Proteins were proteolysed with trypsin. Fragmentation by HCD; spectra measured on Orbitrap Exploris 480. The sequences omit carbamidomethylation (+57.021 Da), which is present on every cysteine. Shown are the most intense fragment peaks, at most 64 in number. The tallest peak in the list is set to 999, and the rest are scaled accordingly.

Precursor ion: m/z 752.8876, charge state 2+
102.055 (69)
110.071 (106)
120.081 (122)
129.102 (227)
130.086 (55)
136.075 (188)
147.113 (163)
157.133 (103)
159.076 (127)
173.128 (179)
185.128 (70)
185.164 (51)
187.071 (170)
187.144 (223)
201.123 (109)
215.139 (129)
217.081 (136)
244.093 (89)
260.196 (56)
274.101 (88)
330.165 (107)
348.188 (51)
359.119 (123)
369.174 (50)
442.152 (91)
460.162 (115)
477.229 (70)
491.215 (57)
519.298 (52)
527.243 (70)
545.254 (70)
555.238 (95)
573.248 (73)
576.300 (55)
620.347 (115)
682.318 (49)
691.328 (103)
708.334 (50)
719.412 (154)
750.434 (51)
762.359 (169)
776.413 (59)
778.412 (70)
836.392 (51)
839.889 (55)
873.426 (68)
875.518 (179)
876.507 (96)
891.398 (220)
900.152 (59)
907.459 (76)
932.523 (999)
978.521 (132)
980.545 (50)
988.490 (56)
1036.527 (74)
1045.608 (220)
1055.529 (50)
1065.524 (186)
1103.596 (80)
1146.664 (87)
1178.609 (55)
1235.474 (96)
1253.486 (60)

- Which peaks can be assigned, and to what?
  147.113  y1
260.196  y2
519.298  y4
620.347  y5
719.412  y6
932.523  y9
1045.608  y10
1146.664  y11
187.071  b2
244.093  b3
359.119  b4
460.162  b5
573.248  b6
129.102  y1-H2O
130.086  y1-NH3
442.152  b5-H2O
555.238  b6-H2O
159.076  a2
545.254  a6
173.128  int(VT-CO)
187.144  int(TI-CO)
201.123  int(VT)
215.139  int(TI)
217.081  int(DT)
274.101  int(GDT)
330.165  int(DTI)
102.055  immonium E

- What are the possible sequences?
  GEGDTIGGVVTCVIK (confident)
Apparently also in the isolation window: YDTMHGQFDGTIEADVENSK, charge 3, m/z 752.99; its peaks: y3 348.188, y4 477.229, y5 576.300, y6 691.328, y7 762.359, y8 891.398, b11 1253.486